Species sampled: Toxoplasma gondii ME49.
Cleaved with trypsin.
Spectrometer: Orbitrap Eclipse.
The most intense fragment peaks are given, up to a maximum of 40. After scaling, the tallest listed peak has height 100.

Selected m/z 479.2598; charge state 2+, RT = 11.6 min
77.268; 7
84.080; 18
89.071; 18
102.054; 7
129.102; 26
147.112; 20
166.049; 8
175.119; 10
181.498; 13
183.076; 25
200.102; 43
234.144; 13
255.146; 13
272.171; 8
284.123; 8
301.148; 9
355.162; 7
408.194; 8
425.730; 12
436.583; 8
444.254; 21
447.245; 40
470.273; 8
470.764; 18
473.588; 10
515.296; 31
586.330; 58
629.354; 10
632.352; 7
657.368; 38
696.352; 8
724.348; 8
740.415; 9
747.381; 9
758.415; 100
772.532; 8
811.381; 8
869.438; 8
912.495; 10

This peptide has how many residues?
It contains 11 residues.

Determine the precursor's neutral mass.
Take the m/z, subtract 1.00728, multiply what remains by 2, and you get 956.505 Da.

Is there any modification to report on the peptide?
No, nothing to report.

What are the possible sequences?
GAATALGSGPR (confidence 0.99)

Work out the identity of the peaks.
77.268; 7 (unknown)
84.080; 18 (unknown)
89.071; 18 (unknown)
102.054; 7 (unknown)
129.102; 26 (unknown)
147.112; 20 (unknown)
166.049; 8 (unknown)
175.119; 10 (y1)
181.498; 13 (unknown)
183.076; 25 (unknown)
200.102; 43 (b3)
234.144; 13 (unknown)
255.146; 13 (y2-NH3)
272.171; 8 (y2)
284.123; 8 (unknown)
301.148; 9 (b4)
355.162; 7 (unknown)
408.194; 8 (unknown)
425.730; 12 (unknown)
436.583; 8 (unknown)
444.254; 21 (unknown)
447.245; 40 (unknown)
470.273; 8 (unknown)
470.764; 18 (unknown)
473.588; 10 (unknown)
515.296; 31 (unknown)
586.330; 58 (y6)
629.354; 10 (unknown)
632.352; 7 (unknown)
657.368; 38 (y7)
696.352; 8 (unknown)
724.348; 8 (unknown)
740.415; 9 (unknown)
747.381; 9 (unknown)
758.415; 100 (y8)
772.532; 8 (unknown)
811.381; 8 (unknown)
869.438; 8 (unknown)
912.495; 10 (unknown)

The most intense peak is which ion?
m/z 758.415 = y8; the last 8 residues (TALGSGPR), charge 1+.

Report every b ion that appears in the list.
b3 and b4.